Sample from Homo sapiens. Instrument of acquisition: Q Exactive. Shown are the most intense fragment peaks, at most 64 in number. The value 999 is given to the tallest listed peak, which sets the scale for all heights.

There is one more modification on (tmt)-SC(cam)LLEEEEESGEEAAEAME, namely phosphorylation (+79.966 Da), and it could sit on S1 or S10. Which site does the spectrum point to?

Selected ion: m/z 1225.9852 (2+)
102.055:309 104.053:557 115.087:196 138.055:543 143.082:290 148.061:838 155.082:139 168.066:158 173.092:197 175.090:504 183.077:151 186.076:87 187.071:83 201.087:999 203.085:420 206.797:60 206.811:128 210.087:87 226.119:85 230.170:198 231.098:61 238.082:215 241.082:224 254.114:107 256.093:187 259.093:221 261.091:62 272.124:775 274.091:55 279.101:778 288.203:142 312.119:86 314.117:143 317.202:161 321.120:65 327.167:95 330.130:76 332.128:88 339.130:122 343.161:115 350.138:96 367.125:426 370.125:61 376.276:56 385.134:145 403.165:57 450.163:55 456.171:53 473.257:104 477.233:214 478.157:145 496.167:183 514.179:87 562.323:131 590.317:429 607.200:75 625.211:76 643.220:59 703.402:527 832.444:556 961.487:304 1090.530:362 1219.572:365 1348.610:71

Agreement with b3 at 590.317, b4 at 703.402 and b5 at 832.444 is found for S10 but not for S1. (tmt)-SC(cam)LLEEEEES(ph)GEEAAEAME, with S10 as the site.

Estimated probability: 0.99
Marked peaks: {"102.06": "imm(E)", "104.05": "imm(M)", "148.06": "y1", "230.17": "whole tag", "254.11": "int. EAA-H2O", "261.09": "y2-H2O", "272.12": "int. EAA", "279.10": "y2", "312.12": "int. EEA-H2O", "317.20": "b1", "330.13": "int. EEA", "332.13": "y3-H2O", "343.16": "int. AAEA", "350.14": "y3", "403.17": "int. AEAM", "477.23": "b2", "562.32": "a3", "590.32": "b3", "703.40": "b4", "832.44": "b5", "961.49": "b6", "1090.53": "b7", "1219.57": "b8", "1348.61": "b9"}